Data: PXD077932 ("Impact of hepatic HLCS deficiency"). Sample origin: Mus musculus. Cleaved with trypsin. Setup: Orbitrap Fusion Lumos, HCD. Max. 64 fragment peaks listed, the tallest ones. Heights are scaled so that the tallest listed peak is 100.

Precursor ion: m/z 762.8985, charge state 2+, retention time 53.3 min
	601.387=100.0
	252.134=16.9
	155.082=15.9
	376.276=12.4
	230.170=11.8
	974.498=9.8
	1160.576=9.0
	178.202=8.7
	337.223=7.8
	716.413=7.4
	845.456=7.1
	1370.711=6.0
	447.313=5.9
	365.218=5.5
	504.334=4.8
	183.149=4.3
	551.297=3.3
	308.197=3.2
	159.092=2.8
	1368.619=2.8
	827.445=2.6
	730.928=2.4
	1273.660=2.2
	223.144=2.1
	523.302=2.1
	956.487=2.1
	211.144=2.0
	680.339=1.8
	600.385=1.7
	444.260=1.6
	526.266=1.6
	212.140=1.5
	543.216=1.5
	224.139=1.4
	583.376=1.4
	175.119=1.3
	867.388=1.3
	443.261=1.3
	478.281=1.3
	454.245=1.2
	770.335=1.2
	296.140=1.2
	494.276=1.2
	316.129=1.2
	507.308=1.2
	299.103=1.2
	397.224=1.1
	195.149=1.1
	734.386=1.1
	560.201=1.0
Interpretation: GPPLWEEDPGAK[TMT6plex]
Confidence in the match: 0.99
Chemical formula: C67[13C]4H106N15[15N]O21; Explained intensity: 89%; Precursor neutral mass: 1523.782 Da
What each peak is: b2 at 155.082, imm(W) at 159.092, int(PL-CO) at 183.149, int(PL) at 211.144, a3 at 224.139, cleaved tag at 230.170, b3 at 252.134, int(PPL) at 308.197, int(WE) at 316.129, a4 at 337.223, b4 at 365.218, y1 at 376.276, int(PLW) at 397.224, y2 at 447.313, int(PPLW) at 494.276, y3 at 504.334, a5 at 523.302, int(PLWE) at 526.266, b5 at 551.297, int(WEED) at 560.201, y4-H2O at 583.376, y4 at 601.387, b6 at 680.339, y5 at 716.413, y11²⁺ at 734.386, int(PLWEED) at 770.335, y6-H2O at 827.445, y6 at 845.456, y7-H2O at 956.487, y7 at 974.498, y8 at 1160.576, y9 at 1273.660, y10 at 1370.711